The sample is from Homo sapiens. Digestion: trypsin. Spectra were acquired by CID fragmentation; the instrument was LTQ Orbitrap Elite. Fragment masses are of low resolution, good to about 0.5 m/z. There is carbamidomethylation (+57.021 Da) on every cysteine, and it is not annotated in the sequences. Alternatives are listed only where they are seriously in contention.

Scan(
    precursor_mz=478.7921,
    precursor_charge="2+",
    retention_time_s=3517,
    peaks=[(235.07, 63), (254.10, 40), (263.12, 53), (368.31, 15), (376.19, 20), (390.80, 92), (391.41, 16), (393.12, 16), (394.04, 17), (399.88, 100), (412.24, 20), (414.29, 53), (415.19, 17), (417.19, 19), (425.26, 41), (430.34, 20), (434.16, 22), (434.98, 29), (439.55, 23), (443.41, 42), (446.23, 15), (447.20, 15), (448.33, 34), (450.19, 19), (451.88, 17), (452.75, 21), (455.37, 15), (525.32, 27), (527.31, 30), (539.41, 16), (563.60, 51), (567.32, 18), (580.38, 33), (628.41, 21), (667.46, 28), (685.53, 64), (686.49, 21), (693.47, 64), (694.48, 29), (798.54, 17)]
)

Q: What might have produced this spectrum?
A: ASLGTLPLGK
Assignment confidence: very strong

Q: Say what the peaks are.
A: 254.10 [b3-H2O]; 399.88 [y8²⁺]; 412.24 [b5-H2O]; 414.29 [y4]; 415.19 [y4 13C]; 430.34 [b5]; 443.41 [y9²⁺]; 525.32 [b6-H2O]; 527.31 [y5]; 628.41 [y6]; 667.46 [y7-H2O]; 685.53 [y7]; 686.49 [y7 13C]; 798.54 [y8]

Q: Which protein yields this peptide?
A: Triple functional domain protein (TRIO, O75962), residues 2439 to 2448.

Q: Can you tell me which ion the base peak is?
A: m/z 399.88, ion y8²⁺, the last 8 residues (LGTLPLGK), charge 2+.

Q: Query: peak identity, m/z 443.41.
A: At m/z 443.41: y9²⁺, corresponding to the last 9 residues (SLGTLPLGK), charge 2+.

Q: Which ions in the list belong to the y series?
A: y4, y5, y6, y7, y8 and y9.